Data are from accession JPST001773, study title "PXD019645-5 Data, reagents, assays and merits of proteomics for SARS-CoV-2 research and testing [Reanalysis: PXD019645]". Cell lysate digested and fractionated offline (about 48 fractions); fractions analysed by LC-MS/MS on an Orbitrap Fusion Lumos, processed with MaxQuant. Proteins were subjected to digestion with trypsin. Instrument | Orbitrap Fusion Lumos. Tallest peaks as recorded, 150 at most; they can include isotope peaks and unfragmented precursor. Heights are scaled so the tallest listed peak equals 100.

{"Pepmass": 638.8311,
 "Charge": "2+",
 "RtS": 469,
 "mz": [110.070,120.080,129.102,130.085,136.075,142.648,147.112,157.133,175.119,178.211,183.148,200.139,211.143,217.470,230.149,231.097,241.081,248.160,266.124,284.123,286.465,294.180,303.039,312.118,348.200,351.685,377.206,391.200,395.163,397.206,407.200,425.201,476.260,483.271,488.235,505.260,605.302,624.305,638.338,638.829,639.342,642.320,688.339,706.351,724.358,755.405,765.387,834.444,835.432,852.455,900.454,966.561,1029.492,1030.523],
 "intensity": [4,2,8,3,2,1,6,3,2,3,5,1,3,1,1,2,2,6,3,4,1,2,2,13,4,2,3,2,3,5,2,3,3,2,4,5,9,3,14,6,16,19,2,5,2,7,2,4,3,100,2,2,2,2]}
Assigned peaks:
* 147.112 = y1 +K
* 248.160 = y2 +T
* 377.206 = y3 +E
* 505.260 = y4 +Q
* 642.320 = y5 +H
* 755.405 = y6 +L
* 852.455 = y7 +P
* 483.271 = y8^2+ +L
* 241.081 = b2 +(-17.03)-QE
* 312.118 = b3 +A
* 425.201 = b4 +L
* 900.454 = b8
* 1029.492 = b9 +E
* 129.102 = y1-18
* 130.085 = y1-17
* 230.149 = y2-18
* 488.235 = y4-17
* 624.305 = y5-18
* 834.444 = y7-18
* 835.432 = y7-17
* 284.123 = a3
* 397.206 = a4
* 638.829 = precursor^2+
* 183.148 = internal LP-28
* 211.143 = internal LP
* 231.097 = internal ET
* 266.124 = internal HQ
* 348.200 = internal PLH
* 395.163 = internal HQE
* 476.260 = internal PLHQ
* 605.302 = internal PLHQE
* 706.351 = internal PLHQET
* 110.070 = imm H
Rank 1: (-17.03)-QEALPLHQETK
Chance of being right: 0.99
Molecular formula: C56H89N15O19 | Share of listed intensity explained: 79% | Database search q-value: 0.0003 | Precursor neutral mass: 1275.648 Da